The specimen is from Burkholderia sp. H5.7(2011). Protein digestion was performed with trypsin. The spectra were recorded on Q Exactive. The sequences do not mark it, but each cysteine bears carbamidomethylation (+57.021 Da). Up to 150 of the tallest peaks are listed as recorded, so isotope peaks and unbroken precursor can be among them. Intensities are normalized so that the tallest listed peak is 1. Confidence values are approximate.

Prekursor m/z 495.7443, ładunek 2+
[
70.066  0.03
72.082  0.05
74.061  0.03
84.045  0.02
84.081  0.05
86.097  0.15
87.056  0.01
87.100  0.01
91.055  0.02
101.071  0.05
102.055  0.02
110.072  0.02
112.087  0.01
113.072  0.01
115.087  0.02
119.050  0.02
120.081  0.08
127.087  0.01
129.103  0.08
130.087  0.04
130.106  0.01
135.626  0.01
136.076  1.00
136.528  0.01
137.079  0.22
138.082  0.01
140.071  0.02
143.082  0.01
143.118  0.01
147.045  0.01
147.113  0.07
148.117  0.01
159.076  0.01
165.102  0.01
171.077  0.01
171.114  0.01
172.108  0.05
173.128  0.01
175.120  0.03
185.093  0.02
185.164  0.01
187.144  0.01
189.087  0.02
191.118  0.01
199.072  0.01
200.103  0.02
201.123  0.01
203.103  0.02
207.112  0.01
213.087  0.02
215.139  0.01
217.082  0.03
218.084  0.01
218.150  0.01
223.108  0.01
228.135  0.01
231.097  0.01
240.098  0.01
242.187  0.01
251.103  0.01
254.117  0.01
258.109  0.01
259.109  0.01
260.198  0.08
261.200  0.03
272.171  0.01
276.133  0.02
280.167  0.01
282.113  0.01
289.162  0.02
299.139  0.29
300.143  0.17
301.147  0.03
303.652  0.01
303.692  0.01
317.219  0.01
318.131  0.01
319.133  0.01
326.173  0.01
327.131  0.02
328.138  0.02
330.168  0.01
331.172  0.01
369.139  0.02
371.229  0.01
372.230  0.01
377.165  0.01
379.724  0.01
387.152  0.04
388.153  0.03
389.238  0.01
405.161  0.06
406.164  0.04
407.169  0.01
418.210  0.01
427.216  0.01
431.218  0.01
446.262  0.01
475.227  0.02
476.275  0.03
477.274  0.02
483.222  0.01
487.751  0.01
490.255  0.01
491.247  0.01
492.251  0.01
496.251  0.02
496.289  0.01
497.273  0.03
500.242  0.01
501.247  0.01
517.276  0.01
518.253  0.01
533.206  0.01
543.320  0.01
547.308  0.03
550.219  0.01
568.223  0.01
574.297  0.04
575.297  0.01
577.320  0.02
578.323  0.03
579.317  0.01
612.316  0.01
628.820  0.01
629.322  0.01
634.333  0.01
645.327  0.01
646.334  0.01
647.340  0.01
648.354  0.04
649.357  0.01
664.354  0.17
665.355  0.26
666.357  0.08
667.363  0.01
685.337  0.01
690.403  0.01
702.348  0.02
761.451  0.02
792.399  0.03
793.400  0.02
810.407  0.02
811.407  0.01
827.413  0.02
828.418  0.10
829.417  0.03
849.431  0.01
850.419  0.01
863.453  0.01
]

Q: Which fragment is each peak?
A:
74.061: Imm-T
84.045: Imm-E-H2O
84.081: Imm-K-NH3
86.097: Imm-L/I
87.100: Imm-L/I+i
102.055: Imm-E
129.103: y1-H2O
130.087: y1-NH3
130.106: y1-H2O+i
136.076: Imm-Y
137.079: Imm-Y+i
138.082: Imm-Y+2i
147.113: y1
148.117: y1+i
171.077: internal ST-H2O
189.087: internal ST
199.072: internal SE-H2O
217.082: internal SE
218.084: internal SE+i
223.108: internal YS-CO
242.187: y2-H2O
251.103: internal YS
260.198: y2
289.162: y5^2
299.139: a2
318.131: internal TSE
327.131: b2
330.168: internal SEI
331.172: internal SEI+i
371.229: y3-H2O
389.238: y3
405.161: internal STSE
476.275: y4
477.274: y4+i
577.320: y5
646.334: y6-H2O
664.354: y6
827.413: y7

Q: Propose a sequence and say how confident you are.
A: YYSTSEIK - 0.99
Likely also present: ETLTTEVAK, charge 2, m/z 496.27; its peaks: y2 218.150, b2 231.097, y3 317.219, y4 446.262, y5 547.308, y6 648.354